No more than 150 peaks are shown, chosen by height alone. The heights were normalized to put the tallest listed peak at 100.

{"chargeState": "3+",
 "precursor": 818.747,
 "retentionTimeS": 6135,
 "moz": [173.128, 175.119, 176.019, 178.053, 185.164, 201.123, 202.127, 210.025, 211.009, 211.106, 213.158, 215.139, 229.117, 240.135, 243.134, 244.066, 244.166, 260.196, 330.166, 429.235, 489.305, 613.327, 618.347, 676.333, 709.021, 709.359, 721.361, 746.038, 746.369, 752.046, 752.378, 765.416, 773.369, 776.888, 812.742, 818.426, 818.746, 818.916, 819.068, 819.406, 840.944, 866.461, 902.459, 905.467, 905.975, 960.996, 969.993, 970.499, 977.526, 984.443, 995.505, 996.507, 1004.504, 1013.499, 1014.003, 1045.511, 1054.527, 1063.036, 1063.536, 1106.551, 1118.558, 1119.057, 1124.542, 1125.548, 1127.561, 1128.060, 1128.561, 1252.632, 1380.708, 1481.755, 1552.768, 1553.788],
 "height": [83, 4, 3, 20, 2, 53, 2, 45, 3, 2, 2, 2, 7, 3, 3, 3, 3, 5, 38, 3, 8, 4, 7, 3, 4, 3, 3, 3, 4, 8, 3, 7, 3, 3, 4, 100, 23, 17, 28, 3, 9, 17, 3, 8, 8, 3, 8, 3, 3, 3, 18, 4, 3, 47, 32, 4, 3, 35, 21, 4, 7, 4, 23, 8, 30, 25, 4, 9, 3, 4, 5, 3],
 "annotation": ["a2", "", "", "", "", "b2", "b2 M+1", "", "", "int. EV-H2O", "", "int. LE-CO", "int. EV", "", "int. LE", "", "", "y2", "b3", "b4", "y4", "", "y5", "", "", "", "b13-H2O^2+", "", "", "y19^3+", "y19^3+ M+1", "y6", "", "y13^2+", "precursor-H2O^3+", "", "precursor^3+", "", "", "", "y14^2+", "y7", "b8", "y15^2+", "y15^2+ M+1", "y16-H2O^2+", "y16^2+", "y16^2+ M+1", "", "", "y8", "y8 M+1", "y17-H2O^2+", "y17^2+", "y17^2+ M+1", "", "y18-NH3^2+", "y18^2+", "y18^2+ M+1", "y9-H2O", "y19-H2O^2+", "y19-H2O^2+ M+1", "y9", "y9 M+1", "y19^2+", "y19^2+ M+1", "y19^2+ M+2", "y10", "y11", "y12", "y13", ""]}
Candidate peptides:
1. SLEVSEEKATQKEETFETQIK, 0.99
Formula: C105H172N26O41; Calculated mass: 2453.2173 Da; Matched intensity: 69%; Cleavages seen: 17 of 20; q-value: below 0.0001; Precursor neutral mass: 2453.219 Da

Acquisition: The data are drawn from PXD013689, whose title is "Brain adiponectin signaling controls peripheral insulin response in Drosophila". The sample comes from Drosophila melanogaster. The sample was digested using trypsin. The mass spectrometer was Q Exactive.